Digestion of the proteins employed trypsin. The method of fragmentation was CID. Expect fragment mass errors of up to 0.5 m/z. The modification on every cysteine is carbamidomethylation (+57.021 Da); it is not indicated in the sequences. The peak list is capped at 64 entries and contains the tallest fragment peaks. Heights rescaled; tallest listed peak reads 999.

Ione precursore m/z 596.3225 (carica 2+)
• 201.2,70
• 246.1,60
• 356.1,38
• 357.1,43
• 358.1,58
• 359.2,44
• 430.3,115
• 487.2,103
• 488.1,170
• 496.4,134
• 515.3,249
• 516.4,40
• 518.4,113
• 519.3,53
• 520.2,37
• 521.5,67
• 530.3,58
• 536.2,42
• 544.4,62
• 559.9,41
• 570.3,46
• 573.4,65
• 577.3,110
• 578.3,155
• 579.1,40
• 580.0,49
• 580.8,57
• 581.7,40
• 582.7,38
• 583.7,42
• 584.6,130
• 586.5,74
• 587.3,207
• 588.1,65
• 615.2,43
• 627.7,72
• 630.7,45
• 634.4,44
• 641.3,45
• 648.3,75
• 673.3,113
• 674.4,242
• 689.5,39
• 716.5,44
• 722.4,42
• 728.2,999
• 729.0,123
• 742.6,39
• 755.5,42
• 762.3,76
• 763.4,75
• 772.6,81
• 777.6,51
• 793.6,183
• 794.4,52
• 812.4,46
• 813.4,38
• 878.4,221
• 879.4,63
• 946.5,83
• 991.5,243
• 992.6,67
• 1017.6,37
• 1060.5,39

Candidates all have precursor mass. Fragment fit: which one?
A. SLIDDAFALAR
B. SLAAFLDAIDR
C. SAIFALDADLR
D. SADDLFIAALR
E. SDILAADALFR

Final answer: A, SLIDDAFALAR. Count the b and y ions that match: 15 for A, 4 for B, 1 for C, 4 for D and 2 for E.

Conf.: 99%
Fragment ions: 201.2 = b2 | 246.1 = y2 | 359.2 = y3 | 430.3 = y4 | 496.4 = y9²⁺ | 544.4 = b5 | 577.3 = y5 | 648.3 = y6 | 878.4 = y8 | 879.4 = y8 M+1 | 946.5 = b9 | 991.5 = y9 | 992.6 = y9 M+1 | 1017.6 = b10